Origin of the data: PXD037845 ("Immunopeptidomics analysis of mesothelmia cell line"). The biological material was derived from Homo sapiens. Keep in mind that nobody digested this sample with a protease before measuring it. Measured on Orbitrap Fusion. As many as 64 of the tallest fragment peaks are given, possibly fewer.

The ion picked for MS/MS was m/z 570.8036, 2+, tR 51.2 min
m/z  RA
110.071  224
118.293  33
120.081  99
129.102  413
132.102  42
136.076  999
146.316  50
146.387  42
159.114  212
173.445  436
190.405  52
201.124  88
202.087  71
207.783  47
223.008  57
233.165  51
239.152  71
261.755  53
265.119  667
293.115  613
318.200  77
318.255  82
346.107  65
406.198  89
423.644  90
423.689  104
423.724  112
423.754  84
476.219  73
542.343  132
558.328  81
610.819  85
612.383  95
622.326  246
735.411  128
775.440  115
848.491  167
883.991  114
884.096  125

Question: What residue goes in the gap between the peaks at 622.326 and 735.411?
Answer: Subtraction gives 113.085, which matches the residue mass of leucine or isoleucine (L/I) (113.084).

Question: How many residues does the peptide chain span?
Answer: Peptide length = 9 residues.

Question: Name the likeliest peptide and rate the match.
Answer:
1. YELLKQM[Oxidation]SI, secure

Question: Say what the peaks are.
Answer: {"132.10": "y1", "136.08": "imm(Y)", "201.12": "y2-H2O", "265.12": "a2", "293.12": "b2", "406.20": "b3", "476.22": "y4-H2O", "558.33": "y5-CH4SO", "622.33": "y5", "735.41": "y6", "775.44": "b6", "848.49": "y7"}

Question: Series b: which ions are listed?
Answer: b2, b3 and b6.

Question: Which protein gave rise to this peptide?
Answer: Condensin complex subunit 3 (NCAPG, Q9BPX3), residues 565 to 573.

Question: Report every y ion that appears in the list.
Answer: y1, y5, y6 and y7.

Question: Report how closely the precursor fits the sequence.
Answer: Calculated m/z: 570.8021; error: +2.6 ppm.